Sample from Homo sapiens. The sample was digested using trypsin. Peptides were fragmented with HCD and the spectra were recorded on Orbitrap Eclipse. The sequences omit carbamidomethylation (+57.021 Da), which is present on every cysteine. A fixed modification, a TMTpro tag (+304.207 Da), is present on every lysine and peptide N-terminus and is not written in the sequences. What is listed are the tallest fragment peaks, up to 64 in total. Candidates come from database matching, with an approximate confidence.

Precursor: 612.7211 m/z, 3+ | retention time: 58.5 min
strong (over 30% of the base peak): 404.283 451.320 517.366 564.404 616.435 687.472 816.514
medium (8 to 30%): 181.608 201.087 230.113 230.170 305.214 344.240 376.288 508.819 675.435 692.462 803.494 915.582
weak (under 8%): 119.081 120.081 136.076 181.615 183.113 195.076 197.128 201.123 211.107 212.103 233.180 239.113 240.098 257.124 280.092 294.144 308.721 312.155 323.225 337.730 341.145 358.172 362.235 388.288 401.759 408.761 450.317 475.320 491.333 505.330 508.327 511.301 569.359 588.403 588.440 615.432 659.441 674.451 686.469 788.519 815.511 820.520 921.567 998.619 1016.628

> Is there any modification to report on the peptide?
No, there is none to report.

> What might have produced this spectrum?
1. VLVAEVTQQLK (confidence 0.99)

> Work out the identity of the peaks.
183.113	internal VT-H2O
201.087	internal AE
201.123	internal VT
212.103	internal TQ-H2O
230.113	internal TQ
257.124	internal QQ
305.214	tag ion
358.172	internal TQQ
376.288	a1
404.283	b1
451.320	y1
517.366	b2
564.404	y2
588.440	a3
616.435	b3
674.451	y3-H2O
675.435	y3-NH3
687.472	b4
692.462	y3
788.519	a5
803.494	y4-NH3
816.514	b5
820.520	y4
915.582	b6
921.567	y5
998.619	b7-H2O
1016.628	b7

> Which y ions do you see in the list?
y1, y2, y3, y4 and y5.

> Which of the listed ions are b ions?
b1, b2, b3, b4, b5, b6 and b7.

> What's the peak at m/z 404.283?
m/z 404.283: b1, the first residue (V), charge 1+.

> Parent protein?
Cullin-3 (CUL3, Q13618), residues 721 to 731.